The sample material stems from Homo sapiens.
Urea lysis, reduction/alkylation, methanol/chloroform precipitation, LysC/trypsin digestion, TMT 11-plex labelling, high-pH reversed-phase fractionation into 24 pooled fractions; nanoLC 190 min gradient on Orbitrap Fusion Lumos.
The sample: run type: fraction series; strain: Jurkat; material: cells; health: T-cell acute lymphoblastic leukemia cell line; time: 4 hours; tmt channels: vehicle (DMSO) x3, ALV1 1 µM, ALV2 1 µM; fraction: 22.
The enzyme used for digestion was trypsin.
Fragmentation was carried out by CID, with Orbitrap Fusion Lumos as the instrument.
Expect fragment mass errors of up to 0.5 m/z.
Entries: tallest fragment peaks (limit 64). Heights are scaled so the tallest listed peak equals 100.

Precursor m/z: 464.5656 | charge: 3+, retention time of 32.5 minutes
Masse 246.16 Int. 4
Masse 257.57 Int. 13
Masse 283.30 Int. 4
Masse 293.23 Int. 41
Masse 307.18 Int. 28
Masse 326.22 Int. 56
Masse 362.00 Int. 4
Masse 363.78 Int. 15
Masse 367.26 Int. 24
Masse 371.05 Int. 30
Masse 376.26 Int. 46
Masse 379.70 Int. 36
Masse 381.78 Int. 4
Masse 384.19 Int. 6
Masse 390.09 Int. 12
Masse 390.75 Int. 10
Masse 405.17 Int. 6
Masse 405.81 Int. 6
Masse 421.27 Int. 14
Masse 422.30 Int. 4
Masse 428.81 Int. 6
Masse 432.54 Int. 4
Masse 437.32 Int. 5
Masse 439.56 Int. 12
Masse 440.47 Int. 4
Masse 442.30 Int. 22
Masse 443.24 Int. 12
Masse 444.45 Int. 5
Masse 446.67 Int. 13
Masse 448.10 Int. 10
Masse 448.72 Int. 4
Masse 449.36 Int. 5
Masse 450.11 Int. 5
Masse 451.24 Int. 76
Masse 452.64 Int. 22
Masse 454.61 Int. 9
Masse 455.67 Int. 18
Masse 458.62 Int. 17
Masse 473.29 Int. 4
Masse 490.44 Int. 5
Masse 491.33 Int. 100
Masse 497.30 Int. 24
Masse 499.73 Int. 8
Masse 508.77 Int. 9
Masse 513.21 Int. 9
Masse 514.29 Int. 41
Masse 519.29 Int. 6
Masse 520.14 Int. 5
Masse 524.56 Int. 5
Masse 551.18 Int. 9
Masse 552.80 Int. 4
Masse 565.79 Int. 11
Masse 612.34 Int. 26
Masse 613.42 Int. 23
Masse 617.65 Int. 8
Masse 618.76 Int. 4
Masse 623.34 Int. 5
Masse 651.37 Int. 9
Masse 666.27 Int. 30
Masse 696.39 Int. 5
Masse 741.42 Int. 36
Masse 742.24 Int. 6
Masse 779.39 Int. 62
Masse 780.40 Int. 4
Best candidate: HFVLDEC[Carbamidomethyl]DK[TMT6plex]
How sure: 99%
Modifications: carbamidomethylation on C7 and a TMT 6/10/11-plex tag on K9
Precursor mass error: -0.3 ppm
Share of listed intensity explained: 46%
Bonds covered: 6 of 8
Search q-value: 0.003
Taxon: Homo sapiens
Neutral mass: 1390.675 Da
Order not fixed by the main ion series: H1-V3
Fragment assignments:
246.16: y2++
326.22: y3++
371.05: b6++
376.26: y1
384.19: b3
390.75: y4++
442.30: b7-H2O++
448.10: y5++
451.24: b7++
458.62: precursor-H2O+++
473.29: y2-H2O
491.33: y2
497.30: b4
508.77: b8++
612.34: b5
651.37: y3
741.42: b6
742.24: b6 isotope